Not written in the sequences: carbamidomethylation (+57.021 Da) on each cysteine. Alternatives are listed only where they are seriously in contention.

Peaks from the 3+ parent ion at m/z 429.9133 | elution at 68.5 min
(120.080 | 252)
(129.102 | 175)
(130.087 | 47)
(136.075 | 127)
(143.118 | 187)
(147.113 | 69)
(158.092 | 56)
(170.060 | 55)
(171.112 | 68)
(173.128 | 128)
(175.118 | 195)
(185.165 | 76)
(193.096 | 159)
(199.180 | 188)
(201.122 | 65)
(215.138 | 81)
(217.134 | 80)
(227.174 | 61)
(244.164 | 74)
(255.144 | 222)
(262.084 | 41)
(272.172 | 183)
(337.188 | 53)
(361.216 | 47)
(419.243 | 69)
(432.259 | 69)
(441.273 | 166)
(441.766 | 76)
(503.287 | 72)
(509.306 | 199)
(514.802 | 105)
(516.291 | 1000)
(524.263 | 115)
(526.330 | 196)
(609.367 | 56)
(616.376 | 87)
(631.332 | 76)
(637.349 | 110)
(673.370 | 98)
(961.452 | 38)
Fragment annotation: y1 at 175.12; y2 at 272.17; y3 at 419.24; y4 at 516.29; b5 at 526.33; b6 at 673.37; b6^2+ at 337.19; y1-NH3 at 158.09; y2-NH3 at 255.14; b5-NH3 at 509.31; b6-CH4SO at 609.37; int AV-CO at 143.12; int AV at 171.11; int NM[+15.9949] at 262.08; Imm-F at 120.08
Assignment: KLAVNM[+15.9949]VPFPR 99%
Mods: oxidation on M6
Elemental formula: C59H98N16O14S
Error: +0.9 ppm
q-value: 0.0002
Order taken from the database: K1-N5

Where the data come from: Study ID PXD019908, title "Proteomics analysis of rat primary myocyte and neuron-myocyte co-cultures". Organism: Rattus norvegicus. The protease here was trypsin. The measurements were made on Q Exactive.